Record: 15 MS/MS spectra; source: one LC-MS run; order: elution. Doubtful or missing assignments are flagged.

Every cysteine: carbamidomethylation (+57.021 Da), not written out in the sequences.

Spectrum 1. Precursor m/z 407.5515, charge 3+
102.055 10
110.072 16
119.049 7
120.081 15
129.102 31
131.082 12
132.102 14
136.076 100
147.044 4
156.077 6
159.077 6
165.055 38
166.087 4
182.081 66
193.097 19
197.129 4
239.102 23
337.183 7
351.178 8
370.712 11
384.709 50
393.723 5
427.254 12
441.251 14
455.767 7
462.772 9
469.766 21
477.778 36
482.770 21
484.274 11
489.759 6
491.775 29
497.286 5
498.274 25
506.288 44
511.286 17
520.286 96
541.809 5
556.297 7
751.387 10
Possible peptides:
1. TRARPGEITGY | 0.90
Matched intensity: 55%; From protein: Myeloid-associated differentiation marker (MYADM, Q96S97); Protein positions: 158-168; Taxon: Homo sapiens; Neutral mass: 1219.633 Da
Labelled peaks: 102.055 is E immonium, 131.082 is internal TG-CO, 136.076 is Y immonium, 159.077 is internal TG, 182.081 is y1+, 239.102 is y2+, 384.709 is b7++, 441.251 is b8++, 482.770 is b9-H2O++, 491.775 is b9++, 511.286 is b10-H2O++, 520.286 is b10++, 751.387 is b7-NH3+

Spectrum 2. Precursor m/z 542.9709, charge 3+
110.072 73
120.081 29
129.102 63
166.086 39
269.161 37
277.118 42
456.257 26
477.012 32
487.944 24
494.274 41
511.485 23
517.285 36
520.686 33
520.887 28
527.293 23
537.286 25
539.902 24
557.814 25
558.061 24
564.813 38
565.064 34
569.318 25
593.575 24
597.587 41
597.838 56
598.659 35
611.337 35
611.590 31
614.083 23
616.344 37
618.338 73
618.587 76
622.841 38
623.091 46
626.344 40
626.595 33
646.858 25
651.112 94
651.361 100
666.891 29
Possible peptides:
1. ARVEPSHKSKIVEF | 0.60
2. other | 0.40
Neutral mass: 1625.891 Da
Labelled peaks: 110.072 is H immonium, 120.081 is F immonium, 166.086 is y1+, 277.118 is y2-H2O+, 456.257 is b4+, 537.286 is p-NH3+++, 618.338 is y5-NH3+, 666.891 is b12++

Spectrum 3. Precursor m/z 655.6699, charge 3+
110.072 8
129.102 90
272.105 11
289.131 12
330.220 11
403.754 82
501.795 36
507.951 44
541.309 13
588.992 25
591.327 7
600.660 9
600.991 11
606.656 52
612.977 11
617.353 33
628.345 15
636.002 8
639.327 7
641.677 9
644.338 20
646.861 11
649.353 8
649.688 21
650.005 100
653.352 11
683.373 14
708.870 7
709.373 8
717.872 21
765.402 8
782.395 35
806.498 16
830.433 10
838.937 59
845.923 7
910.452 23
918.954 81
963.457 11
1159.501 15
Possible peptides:
1. KCLEENNGVDKRVTRF | 0.60
2. KCIEENNGVDKRISRF | 0.30
Neutral mass: 1963.988 Da
Labelled peaks, taking the likeliest candidate: 272.105 is b2-NH3+, 289.131 is b2+, 403.754 is y6++, 501.795 is y8-H2O++, 653.352 is y11++, 708.870 is y12-H2O++, 709.373 is y12-H2O++ iso1, 717.872 is y12++, 782.395 is y13++, 806.498 is y6+, 838.937 is y14++, 918.954 is y15++, 1159.501 is b10+

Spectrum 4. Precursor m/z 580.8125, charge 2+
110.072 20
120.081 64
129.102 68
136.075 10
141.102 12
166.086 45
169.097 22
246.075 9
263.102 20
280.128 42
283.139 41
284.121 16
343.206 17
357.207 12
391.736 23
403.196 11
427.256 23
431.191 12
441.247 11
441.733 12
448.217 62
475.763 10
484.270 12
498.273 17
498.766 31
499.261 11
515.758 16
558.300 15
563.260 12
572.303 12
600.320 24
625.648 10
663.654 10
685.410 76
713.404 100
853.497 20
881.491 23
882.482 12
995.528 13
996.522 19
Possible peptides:
1. SRKNNIPANF | 0.90
Matched intensity: 63%; From protein: UAP56-interacting factor (FYTTD1, Q96QD9); Protein positions: 164-173; Taxon: Homo sapiens; Neutral mass: 1159.610 Da
Labelled peaks: 120.081 is F immonium, 141.102 is internal PA-CO, 166.086 is y1+, 169.097 is internal PA, 263.102 is y2-NH3+, 280.128 is y2+, 283.139 is internal PAN, 357.207 is b6++, 431.191 is y4-NH3+, 441.247 is b8++, 448.217 is y4+, 498.273 is b9++, 572.303 is p-NH3++, 600.320 is b5+, 685.410 is a6+, 713.404 is b6+, 853.497 is a8+, 881.491 is b8+, 995.528 is b9+

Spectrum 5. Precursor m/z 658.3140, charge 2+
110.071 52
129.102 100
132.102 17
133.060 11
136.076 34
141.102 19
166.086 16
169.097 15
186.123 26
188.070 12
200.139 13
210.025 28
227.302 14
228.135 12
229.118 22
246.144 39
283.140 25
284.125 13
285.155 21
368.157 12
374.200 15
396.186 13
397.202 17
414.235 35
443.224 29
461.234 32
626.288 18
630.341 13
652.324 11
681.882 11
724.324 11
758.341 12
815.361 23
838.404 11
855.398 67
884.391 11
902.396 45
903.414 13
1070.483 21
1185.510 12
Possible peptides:
1. SGKTSPPCSPANL | 0.90
Matched intensity: 51%; From protein: Choline-phosphate cytidylyltransferase A (PCYT1A, P49585); Protein positions: 339-351; Taxon: Homo sapiens; Neutral mass: 1314.613 Da
Labelled peaks: 132.102 is y1+, 141.102 is internal PA-CO, 169.097 is internal PA, 186.123 is internal GK, 229.118 is y2-NH3+, 246.144 is y2+, 283.140 is internal PAN, 374.200 is b4+, 397.202 is y4-NH3+, 414.235 is y4+, 443.224 is b5-H2O+, 461.234 is b5+, 758.341 is y7+, 815.361 is b8+, 855.398 is y8+, 884.391 is b9-H2O+, 902.396 is b9+, 1070.483 is b11+

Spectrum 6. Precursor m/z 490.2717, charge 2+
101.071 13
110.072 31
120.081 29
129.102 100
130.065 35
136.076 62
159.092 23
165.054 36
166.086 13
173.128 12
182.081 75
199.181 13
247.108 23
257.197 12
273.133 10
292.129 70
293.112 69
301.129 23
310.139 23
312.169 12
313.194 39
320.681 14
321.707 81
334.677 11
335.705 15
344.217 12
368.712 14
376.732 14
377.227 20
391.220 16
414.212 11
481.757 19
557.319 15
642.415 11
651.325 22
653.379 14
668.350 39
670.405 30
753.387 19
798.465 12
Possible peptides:
1. KKNWIQY | 0.99
Matched intensity: 43%; From protein: Fibrinogen gamma chain (FGG, P02679); Protein positions: 231-237; Taxon: Homo sapiens; Neutral mass: 978.529 Da
Labelled peaks: 101.071 is Q immonium, 136.076 is Y immonium, 159.092 is W immonium, 182.081 is y1+, 257.197 is b2+, 292.129 is y2-H2O+, 293.112 is y2-NH3+, 310.139 is y2+, 335.705 is b5++, 391.220 is b6-NH3++, 414.212 is internal NWI, 481.757 is p-NH3++, 557.319 is b4+, 653.379 is b5-NH3+, 670.405 is b5+, 798.465 is b6+

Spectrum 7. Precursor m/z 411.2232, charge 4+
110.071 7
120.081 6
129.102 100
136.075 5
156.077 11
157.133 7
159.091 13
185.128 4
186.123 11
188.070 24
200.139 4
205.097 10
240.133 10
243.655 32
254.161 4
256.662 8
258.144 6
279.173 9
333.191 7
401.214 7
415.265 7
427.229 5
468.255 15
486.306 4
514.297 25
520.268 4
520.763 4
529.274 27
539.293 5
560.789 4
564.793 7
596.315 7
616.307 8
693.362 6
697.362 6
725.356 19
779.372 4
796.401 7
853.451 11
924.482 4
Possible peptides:
1. AGKSGLAPRVDQEKW | 0.90
Matched intensity: 38%; From protein: Peroxisomal membrane protein 11B (PEX11B, O96011); Protein positions: 105-119; Taxon: Homo sapiens; Neutral mass: 1640.864 Da
Labelled peaks: 120.081 is b3-H2O++, 159.091 is W immonium, 205.097 is y1+, 240.133 is b3-NH3+, 258.144 is internal SGL, 333.191 is y2+, 401.214 is b5+, 468.255 is internal PRVD, 486.306 is a6+, 514.297 is b6+, 520.268 is y8-H2O++, 520.763 is y8-NH3++, 529.274 is y8++, 564.793 is y9++, 596.315 is internal PRVDQ, 693.362 is y12++, 725.356 is internal PRVDQE

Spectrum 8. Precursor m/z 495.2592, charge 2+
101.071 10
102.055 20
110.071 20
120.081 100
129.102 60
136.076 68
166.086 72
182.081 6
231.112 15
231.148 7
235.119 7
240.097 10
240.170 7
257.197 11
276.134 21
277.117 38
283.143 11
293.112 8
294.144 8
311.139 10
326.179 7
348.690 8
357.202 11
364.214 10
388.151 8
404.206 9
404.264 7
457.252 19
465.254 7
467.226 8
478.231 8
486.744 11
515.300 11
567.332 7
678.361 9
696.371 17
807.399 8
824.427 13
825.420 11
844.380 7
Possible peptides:
1. KKFYEQF | 0.98
Matched intensity: 68%; From protein: Heat shock protein HSP 90-alpha (HSP90AA1, P07900); Protein positions: 435-441; Taxon: Homo sapiens; Neutral mass: 988.504 Da
Labelled peaks: 101.071 is Q immonium, 102.055 is E immonium, 120.081 is F immonium, 136.076 is Y immonium, 166.086 is y1+, 240.170 is b2-NH3+, 257.197 is b2+, 276.134 is y2-H2O+, 277.117 is y2-NH3+, 283.143 is internal FY-CO, 293.112 is internal YE, 294.144 is y2+, 311.139 is internal FY, 348.690 is b5++, 404.206 is b6-NH3++, 404.264 is b3+, 486.744 is p-NH3++, 567.332 is b4+, 678.361 is b5-H2O+, 696.371 is b5+, 807.399 is b6-NH3+, 824.427 is b6+, 844.380 is y6-NH3+

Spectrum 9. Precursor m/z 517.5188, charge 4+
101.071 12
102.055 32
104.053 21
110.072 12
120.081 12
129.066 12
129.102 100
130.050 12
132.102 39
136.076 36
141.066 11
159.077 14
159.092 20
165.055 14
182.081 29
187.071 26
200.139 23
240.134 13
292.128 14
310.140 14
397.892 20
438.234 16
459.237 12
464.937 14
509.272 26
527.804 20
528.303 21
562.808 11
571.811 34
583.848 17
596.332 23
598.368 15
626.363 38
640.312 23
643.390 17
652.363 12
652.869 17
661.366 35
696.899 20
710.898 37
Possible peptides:
1. LRENIKASTEVGEMAKQY | 0.90
Matched intensity: 37%; From protein: Adenylate kinase 4, mitochondrial (AK4, P27144); Protein positions: 40-57; Taxon: Homo sapiens; Neutral mass: 2066.046 Da
Labelled peaks: 101.071 is Q immonium, 102.055 is E immonium, 104.053 is M immonium, 136.076 is Y immonium, 182.081 is y1+, 292.128 is y2-H2O+, 310.140 is y2+, 438.234 is y3+, 459.237 is internal MAKQ, 509.272 is y4+, 562.808 is b10-H2O++, 571.811 is b10++, 598.368 is a5+, 626.363 is b5+, 640.312 is y5+

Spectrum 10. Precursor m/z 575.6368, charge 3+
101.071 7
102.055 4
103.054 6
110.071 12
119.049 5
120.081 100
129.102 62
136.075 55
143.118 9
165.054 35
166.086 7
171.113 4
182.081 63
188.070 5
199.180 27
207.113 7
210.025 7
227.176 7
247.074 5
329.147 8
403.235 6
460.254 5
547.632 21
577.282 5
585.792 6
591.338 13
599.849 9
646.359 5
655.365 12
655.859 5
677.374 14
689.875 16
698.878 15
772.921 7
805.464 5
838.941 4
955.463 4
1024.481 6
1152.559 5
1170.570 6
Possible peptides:
1. LIKGGRIVNDDQSFY | 0.90
Matched intensity: 54%; From protein: Dihydropyrimidinase-related protein 3 (DPYSL3, Q14195); Protein positions: 18-32; Taxon: Homo sapiens; Neutral mass: 1723.889 Da
Labelled peaks: 101.071 is Q immonium, 120.081 is F immonium, 136.075 is Y immonium, 182.081 is y1+, 199.180 is a2+, 227.176 is b2+, 329.147 is y2+, 591.338 is b11++, 646.359 is b12-H2O++, 655.365 is b12++, 689.875 is b13-H2O++, 698.878 is b13++

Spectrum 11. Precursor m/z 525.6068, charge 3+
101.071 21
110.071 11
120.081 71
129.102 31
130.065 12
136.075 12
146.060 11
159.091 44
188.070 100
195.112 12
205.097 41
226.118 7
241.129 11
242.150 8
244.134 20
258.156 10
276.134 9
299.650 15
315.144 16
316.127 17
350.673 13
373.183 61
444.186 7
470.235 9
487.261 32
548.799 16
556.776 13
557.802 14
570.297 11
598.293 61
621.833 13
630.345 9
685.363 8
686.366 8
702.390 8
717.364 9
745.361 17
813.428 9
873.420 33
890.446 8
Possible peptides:
1. TRDPQFQKLQQW | 0.99
Matched intensity: 65%; From protein: Glucose-6-phosphate isomerase (GPI, P06744); Protein positions: 5-16; Taxon: Homo sapiens; Neutral mass: 1573.799 Da
Labelled peaks: 101.071 is Q immonium, 120.081 is F immonium, 159.091 is W immonium, 205.097 is y1+, 226.118 is internal PQ, 241.129 is b2-NH3+, 242.150 is internal LQ, 258.156 is b2+, 276.134 is internal QF, 299.650 is b5++, 315.144 is y2-H2O+, 316.127 is y2-NH3+, 373.183 is b3+, 444.186 is y3-NH3+, 470.235 is b4+, 548.799 is b9-H2O++, 557.802 is b9++, 570.297 is a5+, 598.293 is b5+, 621.833 is b10++, 685.363 is y5-NH3+, 702.390 is y5+, 717.364 is a6+, 745.361 is b6+, 813.428 is y6-NH3+, 873.420 is b7+

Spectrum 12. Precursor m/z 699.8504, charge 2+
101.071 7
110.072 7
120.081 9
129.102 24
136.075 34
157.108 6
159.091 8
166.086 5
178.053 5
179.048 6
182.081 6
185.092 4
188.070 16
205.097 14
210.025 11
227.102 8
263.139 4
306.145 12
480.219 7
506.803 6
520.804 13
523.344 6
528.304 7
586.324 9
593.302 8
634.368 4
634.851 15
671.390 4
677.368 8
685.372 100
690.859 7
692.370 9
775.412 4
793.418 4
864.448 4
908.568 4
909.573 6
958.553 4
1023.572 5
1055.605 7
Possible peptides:
1. LDHNIVTAQTTW | 0.99
Matched intensity: 20%; From protein: Claudin-5 (CLDN5, O00501); Protein positions: 36-47; Taxon: Homo sapiens; Neutral mass: 1397.686 Da
Labelled peaks: 101.071 is Q immonium, 110.072 is H immonium, 159.091 is W immonium, 205.097 is y1+, 306.145 is y2+, 480.219 is b4+, 593.302 is b5+, 692.370 is b6+, 775.412 is b7-H2O+, 793.418 is b7+, 864.448 is b8+

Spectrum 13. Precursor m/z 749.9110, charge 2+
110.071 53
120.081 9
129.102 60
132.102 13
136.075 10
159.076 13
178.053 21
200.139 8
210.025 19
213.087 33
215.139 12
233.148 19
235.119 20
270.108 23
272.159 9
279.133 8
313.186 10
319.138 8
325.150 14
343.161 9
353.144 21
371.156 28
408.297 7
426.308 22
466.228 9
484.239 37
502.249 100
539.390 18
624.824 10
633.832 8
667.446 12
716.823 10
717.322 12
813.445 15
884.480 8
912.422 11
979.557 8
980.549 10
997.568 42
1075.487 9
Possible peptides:
1. LAKLLQDSGAPDGTL | 0.90
Matched intensity: 56%; From protein: Methylmalonate-semialdehyde/malonate-semialdehyde dehydrogenase [acylating], mitochondrial (ALDH6A1, Q02252); Protein positions: 221-235; Taxon: Homo sapiens; Neutral mass: 1497.807 Da
Labelled peaks: 132.102 is y1+, 159.076 is internal GT, 200.139 is internal AK, 213.087 is internal PD, 215.139 is y2-H2O+, 233.148 is y2+, 270.108 is internal PDG, 272.159 is y3-H2O+, 371.156 is internal PDGT, 408.297 is b4-H2O+, 426.308 is b4+, 484.239 is y5-H2O+, 502.249 is y5+, 539.390 is b5+, 624.824 is b13-H2O++, 633.832 is b13++, 667.446 is b6+, 979.557 is b10-H2O+, 980.549 is b10-NH3+, 997.568 is b10+

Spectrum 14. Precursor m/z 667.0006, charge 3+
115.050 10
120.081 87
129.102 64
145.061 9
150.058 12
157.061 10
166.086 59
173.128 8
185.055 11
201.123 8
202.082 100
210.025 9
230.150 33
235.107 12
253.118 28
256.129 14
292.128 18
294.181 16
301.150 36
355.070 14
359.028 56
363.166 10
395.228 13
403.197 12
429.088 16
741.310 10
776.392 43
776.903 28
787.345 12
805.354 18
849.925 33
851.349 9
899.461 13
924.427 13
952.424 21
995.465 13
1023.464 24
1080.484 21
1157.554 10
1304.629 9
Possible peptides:
1. SNVFPRPSYQEEAVTKF | 0.90
Matched intensity: 51%; From protein: Tripeptidyl-peptidase 1 (TPP1, O14773); Protein positions: 413-429; Taxon: Homo sapiens; Neutral mass: 1997.980 Da
Labelled peaks: 120.081 is F immonium, 166.086 is y1+, 173.128 is internal VT-CO, 185.055 is b2-NH3+, 201.123 is internal VT, 202.082 is b2+, 230.150 is internal TK, 292.128 is internal YQ, 294.181 is y2+, 301.150 is b3+, 395.228 is y3+, 776.392 is y13++, 849.925 is y14++, 899.461 is y15++

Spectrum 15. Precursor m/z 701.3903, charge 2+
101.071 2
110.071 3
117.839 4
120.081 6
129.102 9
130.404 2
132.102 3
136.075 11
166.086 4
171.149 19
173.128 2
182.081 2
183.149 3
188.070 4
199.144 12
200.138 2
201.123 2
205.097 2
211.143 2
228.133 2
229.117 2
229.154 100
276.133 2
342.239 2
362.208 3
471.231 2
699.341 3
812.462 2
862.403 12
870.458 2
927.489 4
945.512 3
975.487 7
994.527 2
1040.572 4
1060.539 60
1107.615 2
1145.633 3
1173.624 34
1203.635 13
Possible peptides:
1. VVYLDRAQDLPL | 0.99
Matched intensity: 79%; From protein: Extended synaptotagmin-1 (ESYT1, Q9BSJ8); Protein positions: 481-492; Taxon: Homo sapiens; Neutral mass: 1400.766 Da
Labelled peaks: 101.071 is Q immonium, 132.102 is y1+, 136.075 is Y immonium, 171.149 is a2+, 199.144 is b2+, 201.123 is internal LD-CO, 211.143 is y2-H2O+, 229.117 is internal LD, 229.154 is y2+, 342.239 is y3+, 362.208 is b3+, 471.231 is internal DRAQ, 812.462 is y7+, 927.489 is y8+, 945.512 is b8+, 1040.572 is y9+, 1060.539 is b9+, 1145.633 is a10+, 1173.624 is b10+, 1203.635 is y10+

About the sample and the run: Sample: Homo sapiens. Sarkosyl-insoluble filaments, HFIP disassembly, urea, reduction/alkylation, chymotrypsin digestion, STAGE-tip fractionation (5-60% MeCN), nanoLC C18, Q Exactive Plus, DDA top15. Recorded for this sample: material: prefrontal cortex, sarkosyl-insoluble filament extract; clinical group: FTLD-TDP type C; extract: sarkosyl-insoluble, chymotrypsin digest; fraction: 4. Enzyme: chymotrypsin. Fragment spectra were generated by HCD and measured on Q Exactive Plus.